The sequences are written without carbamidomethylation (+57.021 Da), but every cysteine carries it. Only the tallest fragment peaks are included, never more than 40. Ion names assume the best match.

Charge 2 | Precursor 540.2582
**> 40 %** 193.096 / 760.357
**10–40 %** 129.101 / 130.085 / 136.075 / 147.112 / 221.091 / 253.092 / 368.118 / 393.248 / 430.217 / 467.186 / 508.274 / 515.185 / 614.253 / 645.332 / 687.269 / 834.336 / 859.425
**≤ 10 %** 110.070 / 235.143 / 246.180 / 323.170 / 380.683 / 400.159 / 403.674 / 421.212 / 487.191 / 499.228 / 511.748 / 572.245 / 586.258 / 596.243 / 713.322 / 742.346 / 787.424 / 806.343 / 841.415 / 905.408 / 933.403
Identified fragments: 147.11 y1 +K, 246.18 y2 +V, 393.25 y3 +F, 508.27 y4 +D, 645.33 y5 +H, 323.17 y5++, 760.36 y6 +D, 380.68 y6++, 859.43 y7 +V, 430.22 y7++, 511.75 y8++ +Y, 221.09 b2 +GY, 572.25 b5 +VDH, 687.27 b6 +D, 834.34 b7 +F, 933.40 b8 +V, 129.10 y1-H2O, 130.09 y1-NH3, 742.35 y6-H2O, 841.42 y7-H2O, 421.21 y7-H2O++, 193.10 a2, 806.34 a7, 905.41 a8, 253.09 internal-DH, 368.12 internal-DHD, 400.16 internal-HDF, 467.19 internal-VDHD, 499.23 internal-HDFV, 515.19 internal-DHDF, 110.07 imm. H, 136.08 imm. Y
Sequences that fit:
#1 GYVDHDFVK [99%]
Mods: none; Molecular formula: C50H70N12O15; Calculated mass: 1078.5084 Da; Error: -6.0 ppm; Explained intensity: 89%; Source protein: Assimilatory nitrate reductase (NADH) beta subunit / assimilatory nitrate reductase (NADH) alpha subunit apoprotein (Fjoh_4633, A5FAY2); Position in protein: 239-247; Protein's organism: Flavobacterium johnsoniae; Observed mass: 1078.502 Da

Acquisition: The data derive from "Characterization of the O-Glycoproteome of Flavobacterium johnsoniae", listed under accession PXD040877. Taxonomy: Flavobacterium johnsoniae UW101. Experimental condition: strain: UW101; material: soluble fraction; extract: SDS-PAGE gel bands, trypsin digest. Digest: trypsin. Measured on Orbitrap Fusion Lumos.